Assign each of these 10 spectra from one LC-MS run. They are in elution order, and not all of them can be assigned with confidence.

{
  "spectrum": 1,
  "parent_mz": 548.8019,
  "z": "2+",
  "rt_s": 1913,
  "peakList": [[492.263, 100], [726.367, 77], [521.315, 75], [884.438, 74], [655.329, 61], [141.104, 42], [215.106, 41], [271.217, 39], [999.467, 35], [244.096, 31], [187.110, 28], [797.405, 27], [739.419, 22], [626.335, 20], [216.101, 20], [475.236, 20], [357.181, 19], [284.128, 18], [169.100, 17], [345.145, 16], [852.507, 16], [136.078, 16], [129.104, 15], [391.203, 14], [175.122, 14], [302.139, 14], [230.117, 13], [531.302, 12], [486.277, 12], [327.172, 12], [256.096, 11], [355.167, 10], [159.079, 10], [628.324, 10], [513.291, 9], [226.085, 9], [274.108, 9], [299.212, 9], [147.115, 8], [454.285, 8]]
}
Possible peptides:
1) NELLGDHAVK at M+1	0.99
Mods: none
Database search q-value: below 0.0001
Interpreted peaks: 147.115 y1+ +K, 454.285 y4+ +HAV, 626.335 y6+ +GD, 739.419 y7+ +L, 852.507 y8+ +L, 244.096 b2+ +NE, 357.181 b3+ +L, 129.104 y1-H2O+, 299.212 y3-H2O+, 226.085 b2-H2O+, 216.101 a2+

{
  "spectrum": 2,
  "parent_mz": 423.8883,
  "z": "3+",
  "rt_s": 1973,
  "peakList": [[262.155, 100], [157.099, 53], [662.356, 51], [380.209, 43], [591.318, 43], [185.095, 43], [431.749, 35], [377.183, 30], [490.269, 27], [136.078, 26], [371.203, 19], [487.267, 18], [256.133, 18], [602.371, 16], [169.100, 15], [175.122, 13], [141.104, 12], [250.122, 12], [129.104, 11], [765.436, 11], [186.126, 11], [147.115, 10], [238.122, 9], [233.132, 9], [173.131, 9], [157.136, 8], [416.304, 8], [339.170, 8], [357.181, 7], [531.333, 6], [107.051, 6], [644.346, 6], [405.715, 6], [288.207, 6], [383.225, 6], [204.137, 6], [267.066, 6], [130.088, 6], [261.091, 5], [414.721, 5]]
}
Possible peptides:
1) NYEPYADKIR at M+1	0.99
Mods: none
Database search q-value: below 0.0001
Interpreted peaks: 175.122 y1+ +R, 288.207 y2+ +I, 416.304 y3+ +K, 531.333 y4+ +D, 602.371 y5+ +A, 765.436 y6+ +Y, 383.225 y6++, 431.749 y7++ +P, 487.267 y8-H2O++, 261.091 b2-NH3+, 250.122 a2+, 136.078 imm Y

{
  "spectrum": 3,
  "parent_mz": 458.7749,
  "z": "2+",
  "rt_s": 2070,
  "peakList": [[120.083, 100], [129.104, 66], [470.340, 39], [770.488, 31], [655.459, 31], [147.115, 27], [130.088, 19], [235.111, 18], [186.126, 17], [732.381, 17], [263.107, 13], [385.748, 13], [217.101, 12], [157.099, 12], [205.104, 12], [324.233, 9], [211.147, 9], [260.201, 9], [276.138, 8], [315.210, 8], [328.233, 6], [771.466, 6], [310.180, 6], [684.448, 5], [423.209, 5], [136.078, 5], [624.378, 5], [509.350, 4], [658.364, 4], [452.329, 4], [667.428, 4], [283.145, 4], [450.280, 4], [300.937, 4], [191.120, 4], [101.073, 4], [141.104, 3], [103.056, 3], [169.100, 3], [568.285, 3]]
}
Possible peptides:
1) TMQIKPAK	0.40
Interpreted peaks: 147.115 y1+ +K, 684.448 y6+, 130.088 y1-NH3+, 205.104 a2+

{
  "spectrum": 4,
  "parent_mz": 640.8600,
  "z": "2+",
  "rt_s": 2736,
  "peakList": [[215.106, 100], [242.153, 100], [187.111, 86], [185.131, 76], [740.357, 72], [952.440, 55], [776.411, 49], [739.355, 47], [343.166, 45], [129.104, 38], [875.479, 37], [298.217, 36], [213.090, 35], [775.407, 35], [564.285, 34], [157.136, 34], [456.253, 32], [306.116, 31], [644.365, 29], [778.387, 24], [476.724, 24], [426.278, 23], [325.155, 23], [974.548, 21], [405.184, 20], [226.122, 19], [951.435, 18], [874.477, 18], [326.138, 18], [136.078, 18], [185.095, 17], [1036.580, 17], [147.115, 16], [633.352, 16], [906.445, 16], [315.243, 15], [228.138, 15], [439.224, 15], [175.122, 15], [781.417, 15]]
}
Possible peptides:
1) DKAAIFTALSDK at M+1	0.45
Interpreted peaks: 147.115 y1+ +K, 781.417 y7+, 1036.580 y10+ +AAI, 226.122 b2-H2O+

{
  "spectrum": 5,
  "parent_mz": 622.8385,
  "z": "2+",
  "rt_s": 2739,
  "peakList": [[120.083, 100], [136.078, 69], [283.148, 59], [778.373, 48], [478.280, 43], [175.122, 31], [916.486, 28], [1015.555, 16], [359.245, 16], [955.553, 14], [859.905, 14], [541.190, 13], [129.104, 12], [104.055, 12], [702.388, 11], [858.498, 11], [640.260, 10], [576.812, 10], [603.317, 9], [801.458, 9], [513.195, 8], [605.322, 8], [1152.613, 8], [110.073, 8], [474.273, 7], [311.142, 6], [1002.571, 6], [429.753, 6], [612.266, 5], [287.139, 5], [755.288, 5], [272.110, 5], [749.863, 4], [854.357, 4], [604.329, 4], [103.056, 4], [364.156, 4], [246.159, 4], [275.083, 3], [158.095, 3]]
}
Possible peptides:
1) ASMPPLKDVMR	0.70
Interpreted peaks: 175.122 y1+ +R, 858.498 y7+, 429.753 y7++, 955.553 y8+ +P, 478.280 y8++, 158.095 y1-NH3+, 272.110 b3-H2O+, 104.055 imm M

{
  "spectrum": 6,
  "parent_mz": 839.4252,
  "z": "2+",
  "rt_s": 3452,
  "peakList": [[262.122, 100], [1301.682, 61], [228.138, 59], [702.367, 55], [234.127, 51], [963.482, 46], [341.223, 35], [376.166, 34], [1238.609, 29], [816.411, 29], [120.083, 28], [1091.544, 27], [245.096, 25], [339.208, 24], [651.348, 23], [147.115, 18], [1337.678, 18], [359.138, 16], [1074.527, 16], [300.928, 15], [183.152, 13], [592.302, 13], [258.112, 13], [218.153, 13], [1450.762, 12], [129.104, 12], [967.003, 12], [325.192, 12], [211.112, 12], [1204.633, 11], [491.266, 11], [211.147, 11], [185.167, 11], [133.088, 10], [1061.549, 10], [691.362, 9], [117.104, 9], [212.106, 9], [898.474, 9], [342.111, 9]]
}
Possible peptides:
1) NFNPLQFNPNSWAK at M+1	0.99
Mods: none
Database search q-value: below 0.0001
Interpreted peaks: 147.115 y1+ +K, 218.153 y2+ +A, 491.266 y4+ +SW, 702.367 y6+ +PN, 816.411 y7+ +N, 963.482 y8+ +F, 1091.544 y9+ +Q, 1204.633 y10+ +L, 1301.682 y11+ +P, 651.348 y11++, 262.122 b2+ +NF, 376.166 b3+ +N, 129.104 y1-H2O+, 245.096 b2-NH3+, 359.138 b3-NH3+, 234.127 a2+, 183.152 internal PL-CO, 211.147 internal PL, 212.106 internal NP, 325.192 internal NPL, 339.208 internal PLQ, 120.083 imm F

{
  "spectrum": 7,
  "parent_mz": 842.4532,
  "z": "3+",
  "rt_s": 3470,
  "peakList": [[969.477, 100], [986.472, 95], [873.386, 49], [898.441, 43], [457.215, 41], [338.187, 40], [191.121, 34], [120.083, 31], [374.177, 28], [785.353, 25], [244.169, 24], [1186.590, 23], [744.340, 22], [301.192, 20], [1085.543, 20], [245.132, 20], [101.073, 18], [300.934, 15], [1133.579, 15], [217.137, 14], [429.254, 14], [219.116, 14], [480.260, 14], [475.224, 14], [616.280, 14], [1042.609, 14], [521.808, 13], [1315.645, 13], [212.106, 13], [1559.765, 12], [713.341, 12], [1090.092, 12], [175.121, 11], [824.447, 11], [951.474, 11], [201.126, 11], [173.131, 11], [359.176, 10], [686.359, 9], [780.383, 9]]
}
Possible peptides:
1) AFQGTLLAH(+57.02)TDGDVPNFVVEIPK	0.25
Interpreted peaks: 244.169 y2+ +PK, 1042.609 y9+, 521.808 y9++, 1090.092 y20++, 219.116 b2+ +AF, 191.121 a2+, 101.073 imm Q, 120.083 imm F

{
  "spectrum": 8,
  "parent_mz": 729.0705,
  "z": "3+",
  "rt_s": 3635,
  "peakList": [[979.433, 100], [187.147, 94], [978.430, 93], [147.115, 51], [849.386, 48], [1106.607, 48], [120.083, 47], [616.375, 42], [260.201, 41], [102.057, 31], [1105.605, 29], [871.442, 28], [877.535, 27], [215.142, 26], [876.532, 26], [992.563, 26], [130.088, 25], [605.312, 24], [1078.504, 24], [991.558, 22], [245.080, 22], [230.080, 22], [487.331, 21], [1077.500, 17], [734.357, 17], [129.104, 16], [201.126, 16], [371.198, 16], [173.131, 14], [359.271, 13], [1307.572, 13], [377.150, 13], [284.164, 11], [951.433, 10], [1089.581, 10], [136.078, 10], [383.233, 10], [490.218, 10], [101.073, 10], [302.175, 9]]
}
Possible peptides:
1) TISLSILEQSIQPHDFDLK at M+1	0.90
Mods: none
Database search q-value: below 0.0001
Interpreted peaks: 147.115 y1+ +K, 260.201 y2+ +L, 871.442 y7+, 215.142 b2+ +TI, 302.175 b3+ +S, 129.104 y1-H2O+, 130.088 y1-NH3+, 284.164 b3-H2O+, 187.147 a2+, 371.198 internal LEQ, 101.073 imm Q, 102.057 imm E, 120.083 imm F

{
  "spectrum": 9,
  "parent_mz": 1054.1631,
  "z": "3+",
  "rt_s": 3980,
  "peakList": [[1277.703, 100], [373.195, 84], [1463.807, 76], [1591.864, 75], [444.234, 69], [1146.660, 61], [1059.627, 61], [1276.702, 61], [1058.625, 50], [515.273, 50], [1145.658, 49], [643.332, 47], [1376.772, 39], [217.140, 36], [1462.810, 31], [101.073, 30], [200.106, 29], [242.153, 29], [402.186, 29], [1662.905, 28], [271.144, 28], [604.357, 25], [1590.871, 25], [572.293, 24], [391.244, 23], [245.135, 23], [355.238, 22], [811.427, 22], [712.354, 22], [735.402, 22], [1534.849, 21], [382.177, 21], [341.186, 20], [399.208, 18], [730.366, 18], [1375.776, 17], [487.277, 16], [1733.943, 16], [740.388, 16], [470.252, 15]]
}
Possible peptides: not identified

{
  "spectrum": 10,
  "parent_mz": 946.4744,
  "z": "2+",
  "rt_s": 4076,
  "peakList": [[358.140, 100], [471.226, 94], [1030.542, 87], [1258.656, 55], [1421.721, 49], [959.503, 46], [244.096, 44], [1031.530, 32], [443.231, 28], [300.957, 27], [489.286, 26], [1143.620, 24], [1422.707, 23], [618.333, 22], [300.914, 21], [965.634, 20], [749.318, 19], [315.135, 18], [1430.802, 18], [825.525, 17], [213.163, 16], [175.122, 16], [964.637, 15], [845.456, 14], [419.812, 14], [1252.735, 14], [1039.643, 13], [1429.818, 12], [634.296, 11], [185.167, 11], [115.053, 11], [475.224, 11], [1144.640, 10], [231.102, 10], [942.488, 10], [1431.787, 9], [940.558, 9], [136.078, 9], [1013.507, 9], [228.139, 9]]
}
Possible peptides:
1) (+43.01)-AENLYDIANNLESNLR	0.90
Mods: carbamylation on the N-terminus
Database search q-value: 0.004
Interpreted peaks: 175.122 y1+ +R, 489.286 y4+ +SNL, 618.333 y5+ +E, 845.456 y7+ +NL, 959.503 y8+ +N, 1030.542 y9+ +A, 1143.620 y10+ +I, 1258.656 y11+ +D, 1421.721 y12+ +Y, 115.053 b1+ +(+43.01)-A, 244.096 b2+ +E, 358.140 b3+ +N, 471.226 b4+ +L, 634.296 b5+ +Y, 749.318 b6+ +D, 942.488 y8-NH3+, 1013.507 y9-NH3+, 443.231 a4+, 228.139 internal NL, 136.078 imm Y

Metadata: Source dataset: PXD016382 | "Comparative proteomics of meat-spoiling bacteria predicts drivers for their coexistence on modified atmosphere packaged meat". Enzyme: trypsin. Instrument: Q Exactive HF-X; fragmentation: HCD.